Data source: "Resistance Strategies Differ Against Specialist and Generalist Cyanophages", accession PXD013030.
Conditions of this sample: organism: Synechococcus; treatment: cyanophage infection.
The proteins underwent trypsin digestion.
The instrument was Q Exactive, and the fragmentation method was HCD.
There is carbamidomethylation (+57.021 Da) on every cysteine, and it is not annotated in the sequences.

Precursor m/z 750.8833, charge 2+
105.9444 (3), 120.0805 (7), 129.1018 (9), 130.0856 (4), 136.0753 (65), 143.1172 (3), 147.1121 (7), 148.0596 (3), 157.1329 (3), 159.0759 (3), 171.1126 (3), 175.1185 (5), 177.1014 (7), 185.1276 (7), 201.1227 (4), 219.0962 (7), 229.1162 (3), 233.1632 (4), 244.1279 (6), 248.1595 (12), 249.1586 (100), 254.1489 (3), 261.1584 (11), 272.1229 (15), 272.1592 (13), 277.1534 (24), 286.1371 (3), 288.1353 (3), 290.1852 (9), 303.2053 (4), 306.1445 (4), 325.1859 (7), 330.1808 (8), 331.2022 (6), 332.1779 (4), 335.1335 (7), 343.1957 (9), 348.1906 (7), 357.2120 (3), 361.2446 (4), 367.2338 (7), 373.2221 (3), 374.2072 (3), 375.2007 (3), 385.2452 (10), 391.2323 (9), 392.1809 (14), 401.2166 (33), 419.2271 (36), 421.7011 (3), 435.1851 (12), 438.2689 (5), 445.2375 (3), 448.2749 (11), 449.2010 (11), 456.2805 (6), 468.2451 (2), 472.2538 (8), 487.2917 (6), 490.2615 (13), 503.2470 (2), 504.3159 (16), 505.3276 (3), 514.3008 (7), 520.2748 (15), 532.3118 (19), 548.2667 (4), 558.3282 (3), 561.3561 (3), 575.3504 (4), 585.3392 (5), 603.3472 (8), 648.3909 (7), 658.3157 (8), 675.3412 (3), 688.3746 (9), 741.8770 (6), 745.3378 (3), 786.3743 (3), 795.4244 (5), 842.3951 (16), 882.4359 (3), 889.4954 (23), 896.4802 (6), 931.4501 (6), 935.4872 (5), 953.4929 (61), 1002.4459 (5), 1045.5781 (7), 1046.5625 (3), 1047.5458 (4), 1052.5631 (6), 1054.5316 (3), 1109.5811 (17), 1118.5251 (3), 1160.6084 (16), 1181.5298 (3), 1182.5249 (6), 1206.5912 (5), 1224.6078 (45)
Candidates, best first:
* YIDGVGTM(ox)SLSITK (near certain)
Elemental formula: C65H109N15O23S
Calculated mass: 1499.7541 Da
Share of listed intensity explained: 53%
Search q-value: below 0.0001
Observed mass: 1499.752 Da
Stretches of unproven order: Y1-I2
Fragment annotation:
y1-H2O 129.1018
y1-NH3 130.0856
imm Y 136.0753
y1 147.1121
internal GT 159.0759
internal SL 201.1227
internal ID 229.1162
y2 248.1595
a2 249.1586
internal DGV 272.1229
b2 277.1534
internal IDG 286.1371
y3 361.2446
b3 392.1809
y4 448.2749
b4 449.2010
y9-H2O(2+) 468.2451
a5 520.2748
b5 548.2667
y5 561.3561
y6 648.3909
prec-H2O(2+) 741.8770
y7 795.4244
y9-CH4SO 889.4954
y8 896.4802
y9-H2O 935.4872
y9 953.4929
y11-CH4SO 1045.5781
y10 1052.5631
y11 1109.5811
y12-CH4SO 1160.6084
y12-H2O 1206.5912
y12 1224.6078